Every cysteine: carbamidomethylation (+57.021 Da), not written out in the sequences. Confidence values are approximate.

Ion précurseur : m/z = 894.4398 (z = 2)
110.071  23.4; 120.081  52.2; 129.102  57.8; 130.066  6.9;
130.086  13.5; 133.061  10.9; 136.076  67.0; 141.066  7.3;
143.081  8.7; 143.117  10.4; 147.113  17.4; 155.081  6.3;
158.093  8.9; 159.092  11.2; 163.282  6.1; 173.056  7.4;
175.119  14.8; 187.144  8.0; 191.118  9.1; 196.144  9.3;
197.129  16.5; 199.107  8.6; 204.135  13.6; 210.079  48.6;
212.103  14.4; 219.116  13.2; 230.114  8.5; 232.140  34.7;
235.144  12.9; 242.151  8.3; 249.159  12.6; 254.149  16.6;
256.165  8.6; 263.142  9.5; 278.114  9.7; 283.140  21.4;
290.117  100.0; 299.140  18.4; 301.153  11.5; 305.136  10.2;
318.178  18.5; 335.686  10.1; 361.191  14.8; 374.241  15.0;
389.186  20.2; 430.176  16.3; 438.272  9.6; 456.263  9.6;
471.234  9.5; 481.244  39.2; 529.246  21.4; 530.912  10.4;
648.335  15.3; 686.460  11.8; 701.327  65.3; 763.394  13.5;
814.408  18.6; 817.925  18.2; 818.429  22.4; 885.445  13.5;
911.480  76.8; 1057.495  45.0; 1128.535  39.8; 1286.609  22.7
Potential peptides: {"AAM(+15.99)VLSAAGDALGYYNGK": "99%"}
Modified residues: oxidation on M3 | Cleavages seen: 13 of 17 | Protein: ADP-ribosylhydrolase ARH1 (ADPRH, P54922) | Measured neutral mass: 1786.865 Da | Order not shown by the fragments: S6-A7, G9-D10, G13-Y14
Marked peaks: y1 147.113, y2 204.135, y3 318.178, y4 481.244, y6 701.327, y7 814.408, y8 885.445, y10 1057.495, y10^2 529.246, y11 1128.535, y13 1286.609, b2 143.081, b3 290.117, b4 389.186, y1-H2O 129.102, y1-NH3 130.086, y3-NH3 301.153, b5-CH4SO 438.272, a4 361.191, internal GD 173.056, internal SAA-H2O 212.103, internal SAA 230.114, internal ALG 242.151, internal YN 278.114, imm. Y 136.076

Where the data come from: Species sampled: Homo sapiens. How were the ions fragmented? By HCD.